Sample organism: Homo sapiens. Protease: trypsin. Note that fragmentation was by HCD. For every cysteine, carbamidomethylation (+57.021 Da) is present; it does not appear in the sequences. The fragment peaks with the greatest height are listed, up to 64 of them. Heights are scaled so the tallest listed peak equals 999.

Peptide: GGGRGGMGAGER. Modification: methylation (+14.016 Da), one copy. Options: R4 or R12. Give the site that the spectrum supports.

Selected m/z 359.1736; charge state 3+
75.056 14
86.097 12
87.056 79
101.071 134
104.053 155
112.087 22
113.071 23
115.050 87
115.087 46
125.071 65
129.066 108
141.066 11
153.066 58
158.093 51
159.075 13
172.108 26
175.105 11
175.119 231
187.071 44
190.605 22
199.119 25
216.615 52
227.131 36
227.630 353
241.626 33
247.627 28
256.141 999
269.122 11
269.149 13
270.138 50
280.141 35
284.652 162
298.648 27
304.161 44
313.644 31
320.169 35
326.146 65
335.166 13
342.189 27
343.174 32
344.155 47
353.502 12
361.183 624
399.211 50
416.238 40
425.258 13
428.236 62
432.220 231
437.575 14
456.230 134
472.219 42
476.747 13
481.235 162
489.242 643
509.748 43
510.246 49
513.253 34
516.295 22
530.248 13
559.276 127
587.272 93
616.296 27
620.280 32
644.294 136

The modification is on R4: GGGR[Methyl]GGMGAGER. It is R4, and not R12, that fits y1 at 175.119, y3 at 361.183 and y5 at 489.242.

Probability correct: 99%
Ion assignments:
175.119  y1
304.161  y2
361.183  y3
432.220  y4
216.615  y4^2
489.242  y5
620.280  y6
481.235  y10^2
509.748  y11^2
115.050  b2
342.189  b4
399.211  b5
456.230  b6
587.272  b7
644.294  b8
158.093  y1-17
343.174  y3-18
344.155  y3-17
472.219  y5-17
313.644  b8-18^2
87.056  a2
428.236  a6
559.276  a7
616.296  a8
353.502  prec-17^3
101.071  GA-28 internal
129.066  GA internal
159.075  GE-28 internal
187.071  GE internal
104.053  imm(M)
112.087  imm(R-17)
510.246  y11^2 M+1